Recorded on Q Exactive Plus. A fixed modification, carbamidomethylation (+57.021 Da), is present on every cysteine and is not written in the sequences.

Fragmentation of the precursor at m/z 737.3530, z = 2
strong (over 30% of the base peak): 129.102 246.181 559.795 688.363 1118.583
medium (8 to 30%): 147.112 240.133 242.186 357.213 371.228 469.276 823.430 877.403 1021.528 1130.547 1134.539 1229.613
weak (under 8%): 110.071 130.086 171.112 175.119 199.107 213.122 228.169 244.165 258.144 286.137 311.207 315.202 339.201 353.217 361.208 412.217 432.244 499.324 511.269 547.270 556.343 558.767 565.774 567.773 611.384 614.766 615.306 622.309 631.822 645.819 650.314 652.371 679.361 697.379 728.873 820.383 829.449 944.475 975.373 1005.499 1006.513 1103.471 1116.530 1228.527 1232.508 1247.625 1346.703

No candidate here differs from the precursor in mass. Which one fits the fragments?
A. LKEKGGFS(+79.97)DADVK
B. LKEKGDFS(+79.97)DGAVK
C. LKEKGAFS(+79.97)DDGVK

(A)
Matched b and y ions by option: 14 for A, 11 for B and 11 for C.

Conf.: very strong, 99%
Peak annotations: 129.102 = y1-H2O, 130.086 = y1-NH3, 147.112 = y1, 228.169 = y2-H2O, 240.133 = internal KE-H2O, 242.186 = b2, 246.181 = y2, 258.144 = internal KE, 286.137 = internal ADV, 353.217 = b3-H2O, 361.208 = y3, 371.228 = b3, 432.244 = y4, 499.324 = b4, 547.270 = y5, 556.343 = b5, 565.774 = b11-H3PO4++, 567.773 = y11-H3PO4++, 614.766 = b11++, 615.306 = b12-H3PO4++, 631.822 = y12-H3PO4++, 688.363 = precursor-H3PO4++, 820.383 = y8-H3PO4, 829.449 = b8-H3PO4, 877.403 = y9-H3PO4, 944.475 = b9-H3PO4, 975.373 = y9, 1005.499 = y10-H3PO4, 1006.513 = y10-H3PO4 M+1, 1103.471 = y10, 1130.547 = b11-H3PO4, 1134.539 = y11-H3PO4, 1228.527 = b11, 1229.613 = b12-H3PO4, 1232.508 = y11